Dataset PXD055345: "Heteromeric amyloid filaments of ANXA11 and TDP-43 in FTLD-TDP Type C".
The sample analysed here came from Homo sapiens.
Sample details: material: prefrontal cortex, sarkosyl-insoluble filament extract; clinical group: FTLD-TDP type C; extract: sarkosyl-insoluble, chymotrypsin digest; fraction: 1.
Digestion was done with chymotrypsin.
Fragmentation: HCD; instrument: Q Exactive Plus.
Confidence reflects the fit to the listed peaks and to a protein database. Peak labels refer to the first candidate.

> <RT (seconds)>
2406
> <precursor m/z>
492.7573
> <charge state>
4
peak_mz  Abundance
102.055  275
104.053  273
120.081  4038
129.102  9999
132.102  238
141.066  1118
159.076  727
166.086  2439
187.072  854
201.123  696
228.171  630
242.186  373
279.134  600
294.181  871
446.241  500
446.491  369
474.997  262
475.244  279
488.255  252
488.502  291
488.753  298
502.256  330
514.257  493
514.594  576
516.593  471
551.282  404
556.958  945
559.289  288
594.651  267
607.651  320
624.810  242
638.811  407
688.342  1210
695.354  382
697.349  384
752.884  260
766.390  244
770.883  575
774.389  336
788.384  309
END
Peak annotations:
ion	m/z
imm E	102.055
imm M	104.053
imm F	120.081
a2	159.076
y1	166.086
b2	187.072
int(VK)	228.171
int(IK)	242.186
y2	294.181
y16^4	446.241
y16^4+i	446.491
y17^4	474.997
y17^4+i	475.244
precursor-H2O^4	488.255
precursor-NH3^4	488.502
precursor-NH3^4+i	488.753
y14^3	514.257
y14^3+i	514.594
y15^3	556.958
b5	559.289
y16^3	594.651
y7	766.390
y14^2	770.883
b15^2	788.384
Leading candidate: ADIKMENGKSKGC[+57.0215]GVVKF
Assignment confidence: 99%
Alternatives: none
Modified residues: carbamidomethylation on C13 | Formula: C84H142N24O26S2 | Calculated monoisotopic mass: 1966.9969 Da | Error: +1.6 ppm | Bond coverage: 9 of 17 | From protein: Heterogeneous nuclear ribonucleoprotein M (HNRNPM, P52272) | Position in protein: 682-699 | Measured neutral mass: 1967.000 Da | Stretches of unproven order: E6-K11, G12-V15